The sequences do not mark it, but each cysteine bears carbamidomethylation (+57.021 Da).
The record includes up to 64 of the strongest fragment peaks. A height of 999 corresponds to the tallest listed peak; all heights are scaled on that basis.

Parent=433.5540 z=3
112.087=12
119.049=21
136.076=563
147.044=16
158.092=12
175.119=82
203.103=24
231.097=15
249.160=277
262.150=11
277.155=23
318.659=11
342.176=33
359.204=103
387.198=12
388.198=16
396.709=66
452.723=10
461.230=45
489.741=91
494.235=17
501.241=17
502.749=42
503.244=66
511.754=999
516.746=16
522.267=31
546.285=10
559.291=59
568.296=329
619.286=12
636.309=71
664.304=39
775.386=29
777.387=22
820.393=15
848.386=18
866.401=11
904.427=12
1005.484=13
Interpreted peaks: 175.119 (y1 +R); 262.150 (y2 +S); 359.204 (y3 +P); 522.267 (y4 +Y); 636.309 (y5 +N); 318.659 (y5++); 396.709 (y6++ +R); 461.230 (y7++ +E); 511.754 (y8++ +T); 568.296 (y9++ +I); 277.155 (b2 +YI); 777.387 (b6); 158.092 (y1-NH3); 342.176 (y3-NH3); 619.286 (y5-NH3); 775.386 (y6-NH3); 388.198 (y6-NH3++); 904.427 (y7-NH3); 1005.484 (y8-NH3); 502.749 (y8-H2O++); 503.244 (y8-NH3++); 559.291 (y9-H2O++); 249.160 (a2); 203.103 (int TE-CO); 231.097 (int TE); 387.198 (int TER); 501.241 (int TERN); 112.087 (imm. R-NH3); 136.076 (imm. Y)
Likeliest peptide: YITERNYPSR
Posterior probability: 99%
PTMs: none
Monoisotopic mass: 1297.6415 Da
Bonds covered: 9 of 9
Observed mass: 1297.640 Da
Order taken from the database: none

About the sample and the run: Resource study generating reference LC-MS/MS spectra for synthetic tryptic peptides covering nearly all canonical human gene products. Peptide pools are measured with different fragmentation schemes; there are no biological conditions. The technique used to fragment the peptides was HCD. Sample: chemically synthesised peptides.